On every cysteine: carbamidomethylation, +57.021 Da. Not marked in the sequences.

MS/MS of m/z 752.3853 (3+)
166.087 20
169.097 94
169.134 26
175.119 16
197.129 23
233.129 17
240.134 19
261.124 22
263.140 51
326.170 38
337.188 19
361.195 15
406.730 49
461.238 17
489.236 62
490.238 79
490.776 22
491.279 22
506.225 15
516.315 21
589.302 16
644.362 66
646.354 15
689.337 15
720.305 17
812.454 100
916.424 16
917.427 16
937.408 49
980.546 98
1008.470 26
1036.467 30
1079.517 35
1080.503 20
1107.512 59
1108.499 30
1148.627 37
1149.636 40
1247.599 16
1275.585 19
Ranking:
* FGQEDAAPVVAPAPAPAPEVATK with a sodium ion in place of a proton (+21.982 Da); the site is not settled - toss-up, 40%
Peak annotations: y6+ = 644.362, y8+ = 812.454, y8++ = 406.730, y10+ = 980.546, y10++ = 490.776, y12+ = 1148.627, b9+ = 937.408, b10+ = 1036.467, b11+ = 1107.512, a11+ = 1079.517, internal-AAP = 240.134, internal-PEV = 326.170, internal-APAP = 337.188, y10++ isotope = 491.279, y12+ isotope = 1149.636

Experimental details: The protease used was trypsin. Note that the data were acquired on Orbitrap Exploris 240 with HCD fragmentation.